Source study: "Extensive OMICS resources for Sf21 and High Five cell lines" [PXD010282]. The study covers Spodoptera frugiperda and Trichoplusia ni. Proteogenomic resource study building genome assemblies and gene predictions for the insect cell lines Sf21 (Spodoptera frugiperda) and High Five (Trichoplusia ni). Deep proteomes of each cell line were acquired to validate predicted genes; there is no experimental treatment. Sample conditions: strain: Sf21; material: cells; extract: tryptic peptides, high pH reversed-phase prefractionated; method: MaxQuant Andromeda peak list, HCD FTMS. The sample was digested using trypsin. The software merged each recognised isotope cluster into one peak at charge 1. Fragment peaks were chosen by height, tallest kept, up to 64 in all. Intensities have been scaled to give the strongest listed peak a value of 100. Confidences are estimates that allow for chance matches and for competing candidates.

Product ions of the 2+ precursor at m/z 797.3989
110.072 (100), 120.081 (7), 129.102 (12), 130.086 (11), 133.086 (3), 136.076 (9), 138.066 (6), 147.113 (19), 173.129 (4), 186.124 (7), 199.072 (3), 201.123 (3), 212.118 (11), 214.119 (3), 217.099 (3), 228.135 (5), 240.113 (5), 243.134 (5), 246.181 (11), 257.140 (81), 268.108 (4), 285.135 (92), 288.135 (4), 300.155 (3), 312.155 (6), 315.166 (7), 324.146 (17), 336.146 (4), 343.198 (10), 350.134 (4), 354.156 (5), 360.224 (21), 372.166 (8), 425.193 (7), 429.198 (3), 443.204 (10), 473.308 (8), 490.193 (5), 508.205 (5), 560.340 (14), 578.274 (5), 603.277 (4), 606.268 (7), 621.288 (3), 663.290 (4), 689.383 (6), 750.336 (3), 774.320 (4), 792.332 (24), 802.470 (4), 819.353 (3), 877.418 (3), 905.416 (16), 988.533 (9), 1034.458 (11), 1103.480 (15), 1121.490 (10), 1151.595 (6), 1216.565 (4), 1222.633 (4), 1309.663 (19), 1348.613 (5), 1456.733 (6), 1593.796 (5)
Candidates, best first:
  HFSAYGEIESINVK 99%
Modifications: none
Elemental formula: C72H108N18O23
Error: -0.1 ppm
Intensity explained: 88%
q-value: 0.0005
Peak annotations: 110.07 imm(H); 120.08 imm(F); 129.10 y1-H2O; 130.09 y1-NH3; 136.08 imm(Y); 147.11 y1; 173.13 int SI-CO; 186.12 int NV-CO; 201.12 int SI; 214.12 int NV; 228.14 int IN; 243.13 int EI; 246.18 y2; 257.14 a2; 285.14 b2; 300.16 int GEI; 315.17 int SIN; 343.20 y3-NH3; 350.13 int YGE; 354.16 b3-H2O; 360.22 y3; 372.17 b3; 425.19 b4-H2O; 429.20 int GEIE; 443.20 b4; 473.31 y4; 560.34 y5; 578.27 a5; 606.27 b5; 663.29 b6; 689.38 y6; 774.32 b7-H2O; 792.33 b7; 802.47 y7; 877.42 a8; 905.42 b8; 988.53 y9; 1034.46 b9; 1103.48 b10-H2O; 1121.49 b10; 1151.60 y10; 1216.57 b11-H2O; 1222.63 y11; 1309.66 y12; 1348.61 b12; 1456.73 y13; 1593.80 precursor